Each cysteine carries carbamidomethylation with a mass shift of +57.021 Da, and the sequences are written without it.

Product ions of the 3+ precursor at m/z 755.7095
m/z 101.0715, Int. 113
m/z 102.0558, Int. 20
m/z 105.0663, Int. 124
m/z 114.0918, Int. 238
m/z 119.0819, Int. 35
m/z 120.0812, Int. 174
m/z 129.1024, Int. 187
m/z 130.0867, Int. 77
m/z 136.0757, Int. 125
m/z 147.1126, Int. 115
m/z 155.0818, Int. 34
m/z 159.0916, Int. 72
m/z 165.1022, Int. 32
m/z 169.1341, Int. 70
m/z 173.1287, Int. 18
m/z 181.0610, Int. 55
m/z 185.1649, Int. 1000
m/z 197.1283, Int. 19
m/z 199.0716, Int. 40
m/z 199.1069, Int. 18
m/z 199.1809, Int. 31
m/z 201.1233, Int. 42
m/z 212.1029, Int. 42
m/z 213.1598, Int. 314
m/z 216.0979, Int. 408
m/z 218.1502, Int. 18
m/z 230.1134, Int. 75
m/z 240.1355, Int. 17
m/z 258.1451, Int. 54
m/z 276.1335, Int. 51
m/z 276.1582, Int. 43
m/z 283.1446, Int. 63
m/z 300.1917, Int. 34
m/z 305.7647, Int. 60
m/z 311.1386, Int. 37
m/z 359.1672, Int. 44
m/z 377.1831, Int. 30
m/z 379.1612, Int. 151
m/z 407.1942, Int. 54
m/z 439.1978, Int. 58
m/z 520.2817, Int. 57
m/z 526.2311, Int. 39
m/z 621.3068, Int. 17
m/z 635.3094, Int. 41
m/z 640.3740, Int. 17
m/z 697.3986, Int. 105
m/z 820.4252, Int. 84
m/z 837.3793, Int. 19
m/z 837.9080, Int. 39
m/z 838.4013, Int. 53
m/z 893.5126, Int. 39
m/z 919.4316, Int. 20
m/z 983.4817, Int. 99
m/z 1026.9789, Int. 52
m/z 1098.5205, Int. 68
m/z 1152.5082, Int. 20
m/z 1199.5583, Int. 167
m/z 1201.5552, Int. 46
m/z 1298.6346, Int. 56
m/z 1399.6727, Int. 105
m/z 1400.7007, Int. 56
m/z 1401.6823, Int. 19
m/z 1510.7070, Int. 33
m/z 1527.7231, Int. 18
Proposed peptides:
1) LVSQYFQTVTDYGKDLMEK | almost certain, 99%
Modifications: none
Monoisotopic mass: 2264.1035 Da
Mass error: +1.4 ppm
Intensity explained: 76%
Cleavages seen: 16 of 18
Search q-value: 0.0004
From protein: Apolipoprotein A-II (APOA2, P02652)
Residues: 33-51
Termini: one end was not made by the enzyme
Stretches of unproven order: L1-V2, G13-K14
Matched peaks:
m/z 101.0715, Int. 113 Imm-Q
m/z 102.0558, Int. 20 Imm-E
m/z 105.0663, Int. 124 unassigned
m/z 114.0918, Int. 238 unassigned
m/z 119.0819, Int. 35 unassigned
m/z 120.0812, Int. 174 Imm-F
m/z 129.1024, Int. 187 y1-H2O
m/z 130.0867, Int. 77 y1-NH3
m/z 136.0757, Int. 125 Imm-Y
m/z 147.1126, Int. 115 y1
m/z 155.0818, Int. 34 unassigned
m/z 159.0916, Int. 72 unassigned
m/z 165.1022, Int. 32 unassigned
m/z 169.1341, Int. 70 unassigned
m/z 173.1287, Int. 18 internal-TV-CO
m/z 181.0610, Int. 55 unassigned
m/z 185.1649, Int. 1000 a2
m/z 197.1283, Int. 19 unassigned
m/z 199.0716, Int. 40 unassigned
m/z 199.1069, Int. 18 unassigned
m/z 199.1809, Int. 31 unassigned
m/z 201.1233, Int. 42 internal-TV
m/z 212.1029, Int. 42 internal-QT-H2O
m/z 213.1598, Int. 314 b2
m/z 216.0979, Int. 408 internal-SQ
m/z 218.1502, Int. 18 unassigned
m/z 230.1134, Int. 75 internal-QT
m/z 240.1355, Int. 17 unassigned
m/z 258.1451, Int. 54 y2-H2O
m/z 276.1335, Int. 51 internal-FQ
m/z 276.1582, Int. 43 y2
m/z 283.1446, Int. 63 internal-YF-CO
m/z 300.1917, Int. 34 b3
m/z 305.7647, Int. 60 unassigned
m/z 311.1386, Int. 37 internal-YF
m/z 359.1672, Int. 44 unassigned
m/z 377.1831, Int. 30 internal-FQT
m/z 379.1612, Int. 151 internal-SQY
m/z 407.1942, Int. 54 y3
m/z 439.1978, Int. 58 internal-QYF
m/z 520.2817, Int. 57 y4
m/z 526.2311, Int. 39 internal-SQYF
m/z 621.3068, Int. 17 unassigned
m/z 635.3094, Int. 41 y5
m/z 640.3740, Int. 17 unassigned
m/z 697.3986, Int. 105 unassigned
m/z 820.4252, Int. 84 y7
m/z 837.3793, Int. 19 unassigned
m/z 837.9080, Int. 39 y14++
m/z 838.4013, Int. 53 unassigned
m/z 893.5126, Int. 39 unassigned
m/z 919.4316, Int. 20 y15++
m/z 983.4817, Int. 99 y8
m/z 1026.9789, Int. 52 y17++
m/z 1098.5205, Int. 68 y9
m/z 1152.5082, Int. 20 unassigned
m/z 1199.5583, Int. 167 y10
m/z 1201.5552, Int. 46 unassigned
m/z 1298.6346, Int. 56 y11
m/z 1399.6727, Int. 105 y12
m/z 1400.7007, Int. 56 unassigned
m/z 1401.6823, Int. 19 unassigned
m/z 1510.7070, Int. 33 y13-NH3
m/z 1527.7231, Int. 18 y13

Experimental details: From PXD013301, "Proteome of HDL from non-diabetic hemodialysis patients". In terms of species, the sample is from Homo sapiens. Sample details: material: HDL from plasma; clinical group: hemodialysis, non-diabetic. Enzyme used for proteolysis: trypsin. Data acquired on Q Exactive.